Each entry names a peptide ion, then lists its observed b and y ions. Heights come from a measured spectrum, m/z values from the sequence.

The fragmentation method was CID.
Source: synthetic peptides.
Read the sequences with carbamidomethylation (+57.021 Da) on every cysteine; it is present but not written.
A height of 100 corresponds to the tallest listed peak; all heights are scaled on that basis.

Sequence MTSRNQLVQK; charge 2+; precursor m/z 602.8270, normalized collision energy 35
1058.541	39% b(9)
972.559	4% y(8)
930.483	100% b(8)
885.526	1% y(7)
831.414	32% b(7)
729.425	5% y(6)
718.330	9% b(6)
590.271	3% b(5)
537.307	9% y(9)^2+
529.774	6% b(9)^2+
487.324	8% y(4)
486.783	4% y(8)^2+
476.229	5% b(4)
443.267	3% y(7)^2+
416.211	3% b(7)^2+
374.240	11% y(3)
359.669	1% b(6)^2+
275.171	10% y(2)
233.095	2% b(2)

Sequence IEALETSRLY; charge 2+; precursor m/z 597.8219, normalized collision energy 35
1081.552	3% y(9)
1013.563	56% b(9)
952.510	63% y(8)
900.479	67% b(8)
881.473	24% y(7)
768.389	64% y(6)
744.377	2% b(7)
657.345	6% b(6)
639.346	59% y(5)
556.298	24% b(5)
541.280	3% y(9)^2+
538.298	28% y(4)
507.285	66% b(9)^2+
476.759	2% y(8)^2+
451.266	100% y(3)
427.255	18% b(4)
314.171	37% b(3)
295.165	28% y(2)
243.134	34% b(2)
182.081	13% y(1)

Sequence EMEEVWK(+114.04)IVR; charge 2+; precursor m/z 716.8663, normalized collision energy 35
1303.683	4% y(9)
1258.614	22% b(9)
1172.642	28% y(8)
1159.545	17% b(8)
1046.461	8% b(7)
1043.600	17% y(7)
914.557	22% y(6)
815.489	100% y(5)
804.323	11% b(6)
652.345	37% y(9)^2+
629.409	65% y(4)
618.244	18% b(5)
586.825	30% y(8)^2+
580.276	2% b(8)^2+
523.734	4% b(7)^2+
522.303	4% y(7)^2+
519.176	11% b(4)
408.248	5% y(5)^2+
390.133	12% b(3)
387.271	31% y(3)
274.187	26% y(2)
261.090	18% b(2)

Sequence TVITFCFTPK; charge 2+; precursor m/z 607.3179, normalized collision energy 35
1013.512	100% y(8)
970.470	12% b(8)
900.428	56% y(7)
869.423	9% b(7)
799.381	27% y(6)
722.354	2% b(6)
652.312	15% y(5)
562.324	3% b(5)
507.260	55% y(8)^2+
492.282	4% y(4)
415.255	8% b(4)
345.213	17% y(3)
314.207	10% b(3)
244.166	12% y(2)
201.123	21% b(2)

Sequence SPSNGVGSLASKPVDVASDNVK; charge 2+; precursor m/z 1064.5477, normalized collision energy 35
1981.983	2% b(21)
1768.871	8% b(19)
1742.928	2% y(18)
1653.844	4% b(18)
1586.838	17% y(16)
1566.812	6% b(17)
1529.817	5% y(15)
1495.775	10% b(16)
1442.785	14% y(14)
1396.707	30% b(15)
1329.701	32% y(13)
1281.680	7% b(14)
1258.664	24% y(12)
1182.611	1% b(13)
1171.632	22% y(11)
1085.559	17% b(12)
1043.537	100% y(10)
1021.032	12% y(21)^2+
991.495	13% b(21)^2+
972.505	34% y(20)^2+
957.464	31% b(11)
946.484	4% y(9)
941.961	4% b(20)^2+
928.989	17% y(19)^2+
871.968	14% y(18)^2+
870.432	6% b(10)
847.416	20% y(8)
843.457	5% y(17)^2+
827.426	1% b(18)^2+
799.394	7% b(9)
793.923	7% y(16)^2+
765.412	6% y(15)^2+
748.391	2% b(16)^2+
732.389	48% y(7)
698.857	1% b(15)^2+
686.310	3% b(8)
641.344	2% b(14)^2+
633.320	14% y(6)
599.278	2% b(7)
586.320	3% y(11)^2+
562.283	11% y(5)
543.283	2% b(12)^2+
542.257	3% b(6)
475.251	3% y(4)
386.167	2% b(4)
360.224	7% y(3)

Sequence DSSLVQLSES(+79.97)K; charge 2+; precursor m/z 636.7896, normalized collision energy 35
1126.466	7% b(10)
1070.513	14% y(9)
983.481	12% y(8)
959.468	10% b(9)
870.397	74% y(7)
830.425	17% b(8)
771.328	15% y(6)
743.393	49% b(7)
643.270	17% y(5)
630.309	8% b(6)
579.276	76% y(10)^2+
535.760	38% y(9)^2+
530.186	100% y(4)
502.251	65% b(5)
492.244	12% y(8)^2+
443.154	12% y(3)
435.702	9% y(7)^2+
403.182	29% b(4)
386.168	10% y(6)^2+
322.139	16% y(5)^2+
314.111	9% y(2)
290.098	12% b(3)
203.066	7% b(2)

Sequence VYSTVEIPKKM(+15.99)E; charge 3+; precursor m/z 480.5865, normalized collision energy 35
670.842	14% y(11)^2+
589.310	100% y(10)^2+
545.794	2% y(9)^2+
495.270	2% y(8)^2+
381.215	5% y(6)^2+
263.139	9% b(2)

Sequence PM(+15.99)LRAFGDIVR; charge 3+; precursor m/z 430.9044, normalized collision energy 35
597.327	100% y(10)^2+
559.320	23% y(5)
523.809	81% y(9)^2+
509.263	6% b(9)^2+
502.298	10% y(4)
467.267	10% y(8)^2+
452.721	32% b(8)^2+
395.207	3% b(7)^2+
387.271	32% y(3)
366.697	10% b(6)^2+
274.187	10% y(2)
257.644	3% b(4)^2+
245.095	13% b(2)
175.119	10% y(1)

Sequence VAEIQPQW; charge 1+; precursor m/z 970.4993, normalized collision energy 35
800.394	2% y(6)
766.409	28% b(7)
671.351	4% y(5)
638.351	5% b(6)
558.267	11% y(4)
541.298	24% b(5)
430.208	100% y(3)
413.239	8% b(4)
333.156	3% y(2)
300.155	2% b(3)